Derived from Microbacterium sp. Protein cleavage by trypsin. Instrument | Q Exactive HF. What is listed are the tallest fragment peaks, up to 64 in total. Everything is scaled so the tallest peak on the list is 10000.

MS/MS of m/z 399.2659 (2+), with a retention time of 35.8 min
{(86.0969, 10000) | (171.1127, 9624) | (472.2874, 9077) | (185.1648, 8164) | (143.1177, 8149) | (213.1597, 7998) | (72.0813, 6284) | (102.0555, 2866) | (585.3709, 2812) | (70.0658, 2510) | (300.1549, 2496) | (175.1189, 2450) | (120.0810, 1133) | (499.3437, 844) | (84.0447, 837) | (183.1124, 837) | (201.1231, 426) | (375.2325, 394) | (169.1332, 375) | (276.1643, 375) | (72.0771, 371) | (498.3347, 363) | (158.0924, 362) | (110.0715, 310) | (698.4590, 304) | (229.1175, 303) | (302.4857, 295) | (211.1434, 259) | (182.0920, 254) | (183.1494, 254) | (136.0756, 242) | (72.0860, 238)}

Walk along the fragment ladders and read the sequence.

Given a precursor m/z of 399.2659 and a charge of 2+, the neutral mass equals 796.517 Da.

y ladder from the C-terminus, baseline water + proton = 19.018:
y1 175.1189: +156.1011 = R
y2 276.1643: +101.0454 = T
y3 375.2325: +99.0682 = V
y4 472.2874: +97.0549 = P
y5 585.3709: +113.0835 = L/I
y6 698.4590: +113.0881 = L/I
Spacing between the final y ion and MH+: 99.07 = V

The peptide VLLPVTR is the match, with a theoretical mass of 796.517 Da. The mass differences alone cannot distinguish L from I.

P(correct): 99%
Annotated peaks:
imm(P): 70.0658
imm(V): 72.0813
imm(L/I): 86.0969
y1-NH3: 158.0924
y1: 175.1189
int(VT-H2O): 183.1124
int(LP-CO): 183.1494
a2: 185.1648
int(VT): 201.1231
int(LP): 211.1434
b2: 213.1597
y2: 276.1643
y3: 375.2325
y4: 472.2874
y5: 585.3709
y6: 698.4590